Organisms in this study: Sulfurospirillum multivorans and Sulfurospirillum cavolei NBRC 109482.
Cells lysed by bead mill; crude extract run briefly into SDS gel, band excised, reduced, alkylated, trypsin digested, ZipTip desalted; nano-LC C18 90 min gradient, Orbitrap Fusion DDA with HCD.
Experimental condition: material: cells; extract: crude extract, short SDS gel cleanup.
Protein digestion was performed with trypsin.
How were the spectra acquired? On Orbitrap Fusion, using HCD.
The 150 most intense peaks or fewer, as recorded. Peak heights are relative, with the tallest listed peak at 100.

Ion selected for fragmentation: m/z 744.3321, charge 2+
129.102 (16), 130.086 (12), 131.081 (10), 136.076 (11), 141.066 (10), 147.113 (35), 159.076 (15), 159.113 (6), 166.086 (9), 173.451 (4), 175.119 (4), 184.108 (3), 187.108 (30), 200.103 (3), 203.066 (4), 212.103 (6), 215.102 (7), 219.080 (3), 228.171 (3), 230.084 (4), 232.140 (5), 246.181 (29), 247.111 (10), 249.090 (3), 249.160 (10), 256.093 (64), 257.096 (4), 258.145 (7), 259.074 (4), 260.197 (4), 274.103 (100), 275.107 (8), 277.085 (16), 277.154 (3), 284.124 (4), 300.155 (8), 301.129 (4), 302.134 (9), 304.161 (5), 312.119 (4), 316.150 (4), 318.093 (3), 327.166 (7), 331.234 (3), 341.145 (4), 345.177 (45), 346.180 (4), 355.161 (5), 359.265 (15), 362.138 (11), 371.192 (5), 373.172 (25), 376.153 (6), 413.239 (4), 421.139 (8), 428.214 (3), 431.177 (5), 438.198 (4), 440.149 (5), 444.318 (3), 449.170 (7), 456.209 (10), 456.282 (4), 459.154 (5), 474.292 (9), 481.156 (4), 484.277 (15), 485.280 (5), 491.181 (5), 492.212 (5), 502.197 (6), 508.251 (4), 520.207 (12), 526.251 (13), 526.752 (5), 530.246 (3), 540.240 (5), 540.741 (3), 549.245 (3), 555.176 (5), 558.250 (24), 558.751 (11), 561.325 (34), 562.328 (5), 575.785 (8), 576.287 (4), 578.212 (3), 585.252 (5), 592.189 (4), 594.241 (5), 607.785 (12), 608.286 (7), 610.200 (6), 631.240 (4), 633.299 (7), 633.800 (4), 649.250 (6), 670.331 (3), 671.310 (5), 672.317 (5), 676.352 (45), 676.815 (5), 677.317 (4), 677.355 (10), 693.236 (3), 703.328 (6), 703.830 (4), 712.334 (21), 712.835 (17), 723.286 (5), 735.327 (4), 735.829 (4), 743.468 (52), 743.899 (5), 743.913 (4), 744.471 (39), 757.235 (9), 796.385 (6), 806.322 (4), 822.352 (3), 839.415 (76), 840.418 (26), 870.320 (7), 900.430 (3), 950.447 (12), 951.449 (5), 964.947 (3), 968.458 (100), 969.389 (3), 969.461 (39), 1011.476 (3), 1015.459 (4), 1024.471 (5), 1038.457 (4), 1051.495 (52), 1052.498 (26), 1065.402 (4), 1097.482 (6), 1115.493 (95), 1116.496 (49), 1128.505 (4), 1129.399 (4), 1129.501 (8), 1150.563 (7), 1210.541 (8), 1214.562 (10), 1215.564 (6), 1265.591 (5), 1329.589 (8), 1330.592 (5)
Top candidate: ASDVM(ox)EYDSDIVK
ID confidence: secure, 99%
Precursor error: -0.1 ppm
Intensity explained: 77%
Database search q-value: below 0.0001
From protein: Aspartokinase (lysC, A0AA86AMN3)
Protein positions: 325-337
Measured neutral mass: 1486.650 Da
Residues whose order the peaks leave open: A1-S2
Peaks accounted for: 968.458 is y8; 274.103 is b3; 1115.493 is y9; 839.415 is y7; 256.093 is b3-H2O; 1051.495 is y9-CH4SO; 1116.496 is y9 isotope; 345.177 is a4; 676.352 is y6; 969.461 is y8 isotope; 147.113 is y1; 561.325 is y5; 187.108 is internal DV-CO; 246.181 is y2; 1052.498 is y9-CH4SO isotope; 840.418 is y7 isotope; 373.172 is b4; 558.250 is y9^2+; 712.334 is precursor-CH4SO^2+; 712.835 is precursor-CH4SO^2+ isotope; 277.085 is internal M(ox)E; 129.102 is y1-H2O; 359.265 is y3; 159.076 is b2; 526.251 is y9-CH4SO^2+; 130.086 is y1-NH3; 607.785 is y10^2+; 950.447 is y8-H2O; 520.207 is b5; 136.076 is Imm-Y; 558.751 is y9^2+ isotope; 362.138 is internal DVM(ox); 141.066 is b2-H2O; 677.355 is y6 isotope; 131.081 is a2; 456.209 is b5-CH4SO; 247.111 is internal VM(ox); 1214.562 is y10; 302.134 is internal SDV; 474.292 is y4; 1329.589 is y11; 275.107 is b3 isotope; 575.785 is y10-CH4SO^2+; 215.102 is internal DV; 449.170 is internal SDVM(ox); 1150.563 is y10-CH4SO; 608.286 is y10^2+ isotope; 649.250 is b6; 1215.564 is y10 isotope; 376.153 is internal VM(ox)E; 1097.482 is y9-H2O; 502.197 is b5-H2O; 585.252 is b6-CH4SO; 951.449 is y8-H2O isotope; 562.328 is y5 isotope; 526.752 is y9-CH4SO^2+ isotope; 555.176 is internal M(ox)EYD; 355.161 is b4-H2O; 431.177 is internal DSDI; 1330.592 is y11 isotope; 440.149 is internal M(ox)EY; 491.181 is internal DVM(ox)E; 1265.591 is y11-CH4SO; 492.212 is a5; 631.240 is b6-H2O; 259.074 is internal M(ox)E-H2O; 284.124 is internal SDV-H2O; 1129.399 is b10; 481.156 is internal YDSD; 1065.402 is b10-CH4SO; 576.287 is y10-CH4SO^2+ isotope; 346.180 is a4 isotope; 203.066 is internal SD; 735.327 is precursor-H2O^2+; 257.096 is b3-H2O isotope; 456.282 is y4-H2O; 316.150 is internal SDI; 735.829 is precursor-H2O^2+ isotope; 318.093 is internal DSD; 549.245 is y9-H2O^2+; 249.090 is internal M(ox)E-CO; 228.171 is y2-H2O